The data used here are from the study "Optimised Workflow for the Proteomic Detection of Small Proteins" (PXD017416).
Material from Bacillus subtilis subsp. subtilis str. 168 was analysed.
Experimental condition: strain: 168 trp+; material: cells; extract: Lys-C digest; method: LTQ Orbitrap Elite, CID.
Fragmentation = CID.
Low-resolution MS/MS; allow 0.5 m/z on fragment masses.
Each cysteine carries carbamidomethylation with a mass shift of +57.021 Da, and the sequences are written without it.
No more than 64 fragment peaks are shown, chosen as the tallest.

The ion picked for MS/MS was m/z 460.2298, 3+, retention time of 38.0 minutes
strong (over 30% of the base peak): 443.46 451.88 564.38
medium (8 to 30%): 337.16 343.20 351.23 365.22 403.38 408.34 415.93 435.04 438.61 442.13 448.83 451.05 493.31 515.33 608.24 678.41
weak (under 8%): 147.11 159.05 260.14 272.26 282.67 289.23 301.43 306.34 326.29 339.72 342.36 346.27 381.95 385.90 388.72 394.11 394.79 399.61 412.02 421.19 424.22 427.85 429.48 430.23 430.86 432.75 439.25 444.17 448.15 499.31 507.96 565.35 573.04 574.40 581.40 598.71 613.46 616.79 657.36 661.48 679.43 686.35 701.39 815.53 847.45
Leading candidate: KEQEWNAQFAK, almost certain, 99%
Formula: C62H91N17O19; Calculated monoisotopic mass: 1377.6677 Da; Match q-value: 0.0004; Neutral mass: 1377.668 Da
Annotated peaks: 147.11 is y1; 159.05 is Imm-W; 282.67 is y5^2; 339.72 is y6^2; 351.23 is b5^2; 365.22 is y3; 408.34 is b6^2; 432.75 is y7^2; 443.46 is b7^2; 493.31 is y4; 515.33 is b4; 564.38 is y5; 565.35 is y5 13C; 581.40 is b9^2; 678.41 is y6; 679.43 is y6 13C; 701.39 is b5; 815.53 is b6